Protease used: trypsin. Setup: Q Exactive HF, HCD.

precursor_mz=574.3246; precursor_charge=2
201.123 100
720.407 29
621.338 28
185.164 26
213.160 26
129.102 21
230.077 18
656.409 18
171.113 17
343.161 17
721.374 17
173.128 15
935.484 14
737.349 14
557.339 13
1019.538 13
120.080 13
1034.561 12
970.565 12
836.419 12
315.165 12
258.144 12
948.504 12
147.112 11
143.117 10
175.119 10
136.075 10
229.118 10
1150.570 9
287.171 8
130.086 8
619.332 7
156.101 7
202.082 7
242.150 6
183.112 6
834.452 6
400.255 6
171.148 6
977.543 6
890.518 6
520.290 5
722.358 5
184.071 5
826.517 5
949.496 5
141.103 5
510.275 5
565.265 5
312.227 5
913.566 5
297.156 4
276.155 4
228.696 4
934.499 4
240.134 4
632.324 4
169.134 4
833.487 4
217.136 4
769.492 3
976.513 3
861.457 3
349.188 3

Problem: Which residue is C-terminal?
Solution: That is lysine (K).

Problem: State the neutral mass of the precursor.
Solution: It is 1146.635 Da, since (m/z − 1.00728) × 2 gives that value.

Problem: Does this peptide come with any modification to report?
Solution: Negative.

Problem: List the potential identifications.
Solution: VLVVSSVDMAK 95%

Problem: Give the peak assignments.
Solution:
y1 147.112
y3 349.188
y7 737.349
y8 836.419
y9 935.484
b2 213.160
b3 312.227
y1-H2O 129.102
y1-NH3 130.086
y2-NH3 201.123
a2 185.164

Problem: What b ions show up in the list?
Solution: b2 and b3.